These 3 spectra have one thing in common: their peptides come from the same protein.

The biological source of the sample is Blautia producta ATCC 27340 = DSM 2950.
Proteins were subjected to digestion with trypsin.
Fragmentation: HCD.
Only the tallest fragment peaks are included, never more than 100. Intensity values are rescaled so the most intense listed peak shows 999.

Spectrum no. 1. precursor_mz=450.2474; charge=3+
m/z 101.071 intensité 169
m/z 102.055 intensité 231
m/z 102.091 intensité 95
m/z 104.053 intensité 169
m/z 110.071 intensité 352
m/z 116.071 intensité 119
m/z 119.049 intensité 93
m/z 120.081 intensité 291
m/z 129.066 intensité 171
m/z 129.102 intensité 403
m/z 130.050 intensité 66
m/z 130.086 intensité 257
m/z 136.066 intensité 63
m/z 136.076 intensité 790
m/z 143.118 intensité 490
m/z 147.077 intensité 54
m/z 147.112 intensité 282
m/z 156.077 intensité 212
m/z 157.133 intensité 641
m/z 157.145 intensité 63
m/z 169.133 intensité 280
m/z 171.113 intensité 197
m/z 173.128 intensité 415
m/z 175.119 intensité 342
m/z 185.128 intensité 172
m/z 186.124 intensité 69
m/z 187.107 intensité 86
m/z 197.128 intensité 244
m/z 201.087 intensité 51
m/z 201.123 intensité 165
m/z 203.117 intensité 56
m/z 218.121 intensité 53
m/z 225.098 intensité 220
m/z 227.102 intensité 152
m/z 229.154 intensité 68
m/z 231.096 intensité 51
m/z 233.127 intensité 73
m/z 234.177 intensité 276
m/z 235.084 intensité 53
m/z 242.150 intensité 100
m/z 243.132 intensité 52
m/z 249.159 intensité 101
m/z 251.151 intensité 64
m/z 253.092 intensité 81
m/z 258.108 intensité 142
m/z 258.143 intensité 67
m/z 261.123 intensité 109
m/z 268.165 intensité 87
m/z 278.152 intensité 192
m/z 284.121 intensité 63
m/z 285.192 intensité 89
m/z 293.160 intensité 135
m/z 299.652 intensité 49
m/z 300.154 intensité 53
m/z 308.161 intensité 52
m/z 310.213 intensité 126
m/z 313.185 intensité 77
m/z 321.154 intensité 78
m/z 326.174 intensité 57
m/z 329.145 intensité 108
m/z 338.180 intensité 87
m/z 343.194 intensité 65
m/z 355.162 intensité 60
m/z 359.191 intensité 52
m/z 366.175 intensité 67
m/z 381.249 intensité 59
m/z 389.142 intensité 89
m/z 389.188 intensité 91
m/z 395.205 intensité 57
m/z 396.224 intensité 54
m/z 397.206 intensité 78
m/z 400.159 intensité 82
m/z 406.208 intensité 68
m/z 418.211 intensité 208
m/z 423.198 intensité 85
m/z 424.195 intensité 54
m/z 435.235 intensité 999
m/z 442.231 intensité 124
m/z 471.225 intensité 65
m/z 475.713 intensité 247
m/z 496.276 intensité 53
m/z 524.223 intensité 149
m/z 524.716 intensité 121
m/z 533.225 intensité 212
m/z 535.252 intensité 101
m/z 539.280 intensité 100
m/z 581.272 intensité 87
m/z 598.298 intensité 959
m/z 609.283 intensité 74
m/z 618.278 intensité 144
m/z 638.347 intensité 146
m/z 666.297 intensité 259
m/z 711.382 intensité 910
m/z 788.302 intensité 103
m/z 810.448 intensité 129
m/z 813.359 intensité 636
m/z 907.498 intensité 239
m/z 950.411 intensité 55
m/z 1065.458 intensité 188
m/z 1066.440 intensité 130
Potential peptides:
  AIGAEPVIYPYR - near certain, 99%
Fragment matches: imm. E (102.055) | imm. Y (136.076) | a2 (157.133) | y1 (175.119) | b2 (185.128) | y3^2+ (218.121) | b3 (242.150) | internal GAE (258.108) | a4 (285.192) | y4^2+ (299.652) | internal PVI (310.213) | b4 (313.185) | y2-NH3 (321.154) | y2 (338.180) | internal GAEP (355.162) | internal AEPV (397.206) | y3-NH3 (418.211) | y3 (435.235) | b5 (442.231) | b6 (539.280) | y4-NH3 (581.272) | y4 (598.298) | b7 (638.347) | y5 (711.382) | y6 (810.448) | y7 (907.498)

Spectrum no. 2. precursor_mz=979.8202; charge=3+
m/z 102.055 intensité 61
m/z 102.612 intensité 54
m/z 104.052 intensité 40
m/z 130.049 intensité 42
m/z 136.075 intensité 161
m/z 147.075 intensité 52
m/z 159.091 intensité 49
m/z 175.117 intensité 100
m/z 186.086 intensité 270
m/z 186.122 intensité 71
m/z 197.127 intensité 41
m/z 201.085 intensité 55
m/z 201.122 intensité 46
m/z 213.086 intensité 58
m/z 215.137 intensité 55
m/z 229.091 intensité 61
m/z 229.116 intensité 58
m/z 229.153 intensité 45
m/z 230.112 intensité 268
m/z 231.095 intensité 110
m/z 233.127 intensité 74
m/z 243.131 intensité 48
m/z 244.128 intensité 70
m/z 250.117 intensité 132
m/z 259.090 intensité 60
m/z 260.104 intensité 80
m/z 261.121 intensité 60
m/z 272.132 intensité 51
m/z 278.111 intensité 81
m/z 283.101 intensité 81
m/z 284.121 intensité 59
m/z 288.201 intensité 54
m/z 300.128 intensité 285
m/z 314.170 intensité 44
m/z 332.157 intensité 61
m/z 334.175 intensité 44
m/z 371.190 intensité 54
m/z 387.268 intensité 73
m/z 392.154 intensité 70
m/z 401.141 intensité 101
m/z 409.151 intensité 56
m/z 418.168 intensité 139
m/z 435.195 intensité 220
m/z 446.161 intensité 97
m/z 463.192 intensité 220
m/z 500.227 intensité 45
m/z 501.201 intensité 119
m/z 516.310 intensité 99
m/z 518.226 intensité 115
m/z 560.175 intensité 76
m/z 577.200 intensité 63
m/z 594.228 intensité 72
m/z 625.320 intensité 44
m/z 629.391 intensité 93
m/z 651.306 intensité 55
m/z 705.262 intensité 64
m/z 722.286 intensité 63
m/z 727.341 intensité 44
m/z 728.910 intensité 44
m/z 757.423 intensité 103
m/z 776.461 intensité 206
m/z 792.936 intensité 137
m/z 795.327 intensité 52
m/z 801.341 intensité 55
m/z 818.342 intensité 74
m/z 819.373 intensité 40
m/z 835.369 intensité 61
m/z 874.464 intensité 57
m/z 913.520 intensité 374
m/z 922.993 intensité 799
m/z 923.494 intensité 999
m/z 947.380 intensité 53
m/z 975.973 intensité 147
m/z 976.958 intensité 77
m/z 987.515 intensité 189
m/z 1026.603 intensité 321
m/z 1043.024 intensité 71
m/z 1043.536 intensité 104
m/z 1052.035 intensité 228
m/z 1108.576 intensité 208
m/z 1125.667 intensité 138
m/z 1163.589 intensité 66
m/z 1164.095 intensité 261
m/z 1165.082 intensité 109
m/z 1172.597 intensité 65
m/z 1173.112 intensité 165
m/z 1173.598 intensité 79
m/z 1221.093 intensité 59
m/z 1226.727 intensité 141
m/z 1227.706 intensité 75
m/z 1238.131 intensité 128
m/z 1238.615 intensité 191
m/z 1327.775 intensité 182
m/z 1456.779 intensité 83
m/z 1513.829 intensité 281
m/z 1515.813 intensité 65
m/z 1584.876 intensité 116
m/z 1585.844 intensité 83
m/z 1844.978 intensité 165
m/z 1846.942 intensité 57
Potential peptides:
  ANNYMQLEEPYAGETTVLHFLEVLR - near certain, 99%
Fragment matches: imm. E (102.055) | imm. M (104.052) | imm. Y (136.075) | y1 (175.117) | b2 (186.086) | internal TV (201.122) | internal ET-H2O (213.086) | internal LE-CO (215.137) | internal NN (229.091) | internal EV (229.116) | internal ET (231.095) | internal PY-CO (233.127) | internal LE (243.131) | internal NY-CO (250.117) | internal EE (259.090) | internal MQ (260.104) | internal PY (261.121) | a3 (272.132) | internal NY (278.111) | b3-NH3 (283.101) | y2 (288.201) | b3 (300.128) | internal PYA (332.157) | internal QLE (371.190) | y3 (387.268) | internal NNY (392.154) | internal NYM (409.151) | a4 (435.195) | b4-NH3 (446.161) | b4 (463.192) | y4 (516.310) | b5-NH3 (577.200) | b5 (594.228) | y5 (629.391) | b6-NH3 (705.262) | b6 (722.286) | y12^2+ (728.910) | y13^2+ (757.423) | y6 (776.461) | y14^2+ (792.936) | b7-NH3 (818.342) | b7 (835.369) | y15^2+ (874.464) | y7 (913.520) | y16^2+ (922.993) | y16^2+ isotope (923.494) | b8-NH3 (947.380) | y17^2+ (987.515) | y8 (1026.603) | y18-H2O^2+ (1043.024) | y18-NH3^2+ (1043.536) | y18^2+ (1052.035) | y19^2+ (1108.576) | y9 (1125.667) | y20-H2O^2+ (1163.589) | y20-NH3^2+ (1164.095) | y20^2+ (1172.597) | y10 (1226.727) | y21^2+ (1238.131) | y11 (1327.775) | y13 (1513.829) | y14 (1584.876) | y16 (1844.978)

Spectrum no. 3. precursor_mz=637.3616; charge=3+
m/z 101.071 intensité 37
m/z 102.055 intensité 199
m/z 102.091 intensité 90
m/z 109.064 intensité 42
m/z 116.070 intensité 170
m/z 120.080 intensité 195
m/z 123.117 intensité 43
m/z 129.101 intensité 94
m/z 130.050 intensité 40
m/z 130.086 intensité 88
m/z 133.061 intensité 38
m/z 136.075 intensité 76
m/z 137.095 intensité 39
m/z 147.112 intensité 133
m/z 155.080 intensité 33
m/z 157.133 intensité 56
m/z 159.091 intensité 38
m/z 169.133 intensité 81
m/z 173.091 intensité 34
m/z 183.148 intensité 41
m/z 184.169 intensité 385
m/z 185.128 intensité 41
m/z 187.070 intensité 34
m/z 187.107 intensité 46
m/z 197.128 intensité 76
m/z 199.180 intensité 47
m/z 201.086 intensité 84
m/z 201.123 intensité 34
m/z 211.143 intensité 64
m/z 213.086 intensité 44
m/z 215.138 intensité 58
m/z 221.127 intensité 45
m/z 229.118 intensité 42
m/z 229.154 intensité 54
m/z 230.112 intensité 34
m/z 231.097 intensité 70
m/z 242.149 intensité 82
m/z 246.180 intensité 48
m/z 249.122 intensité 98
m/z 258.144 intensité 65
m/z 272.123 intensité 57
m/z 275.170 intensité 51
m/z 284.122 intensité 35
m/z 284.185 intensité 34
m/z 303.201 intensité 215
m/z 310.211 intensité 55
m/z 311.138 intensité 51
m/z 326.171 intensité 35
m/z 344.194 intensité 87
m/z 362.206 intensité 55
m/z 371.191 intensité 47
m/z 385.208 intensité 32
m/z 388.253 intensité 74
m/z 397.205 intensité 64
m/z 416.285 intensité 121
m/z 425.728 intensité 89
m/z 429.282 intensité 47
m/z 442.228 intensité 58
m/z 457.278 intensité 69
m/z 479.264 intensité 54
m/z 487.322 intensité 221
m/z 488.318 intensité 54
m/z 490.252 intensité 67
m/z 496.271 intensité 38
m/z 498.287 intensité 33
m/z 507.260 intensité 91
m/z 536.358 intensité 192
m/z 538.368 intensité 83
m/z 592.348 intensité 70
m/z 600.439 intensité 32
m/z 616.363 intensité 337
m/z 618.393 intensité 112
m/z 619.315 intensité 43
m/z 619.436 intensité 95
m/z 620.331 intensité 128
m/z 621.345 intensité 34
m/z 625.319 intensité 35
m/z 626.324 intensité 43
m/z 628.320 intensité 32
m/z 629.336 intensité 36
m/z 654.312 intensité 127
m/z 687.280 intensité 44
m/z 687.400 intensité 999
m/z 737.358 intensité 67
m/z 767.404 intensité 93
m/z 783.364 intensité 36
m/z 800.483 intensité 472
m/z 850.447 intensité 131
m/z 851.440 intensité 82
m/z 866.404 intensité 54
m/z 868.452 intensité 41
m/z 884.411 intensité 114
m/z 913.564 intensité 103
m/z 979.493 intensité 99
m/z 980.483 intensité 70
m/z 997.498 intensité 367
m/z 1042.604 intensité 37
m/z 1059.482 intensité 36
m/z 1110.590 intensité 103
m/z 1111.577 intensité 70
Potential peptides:
  LPVFYFTELLAEALGVK - near certain, 99%
Fragment matches: imm. E (102.055) | imm. F (120.080) | y1-H2O (129.101) | y1-NH3 (130.086) | imm. Y (136.075) | y1 (147.112) | internal LA-CO (157.133) | internal PV-CO (169.133) | internal AE-CO (173.091) | a2 (183.148) | internal LA (185.128) | internal PV (197.128) | internal AE (201.086) | b2 (211.143) | internal TE-H2O (213.086) | internal FT-CO (221.127) | y2-NH3 (229.154) | internal TE (231.097) | internal ALG (242.149) | y2 (246.180) | internal FT (249.122) | internal AEA (272.123) | y3 (303.201) | b3 (310.211) | internal FY (311.138) | internal PVF (344.194) | internal EALG (371.191) | internal LAEA (385.208) | y4 (416.285) | a4 (429.282) | b4 (457.278) | y5 (487.322) | internal PVFY (507.260) | y6 (616.363) | y7 (687.400) | b6 (767.404) | y8 (800.483) | b7-H2O (850.447) | b7 (868.452) | y9 (913.564) | b8-H2O (979.493) | b8 (997.498) | y10 (1042.604) | b9 (1110.590)

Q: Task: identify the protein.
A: Disulfide reductase (GXM18_18295, A0ABX6JEQ8).

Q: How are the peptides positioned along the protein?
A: ANNYMQLEEPYAGETTVLHFLEVLR (101-125), AIGAEPVIYPYR (178-189), LPVFYFTELLAEALGVK (244-260).

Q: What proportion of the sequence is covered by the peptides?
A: Sequence coverage is 20% (54 of 266 residues).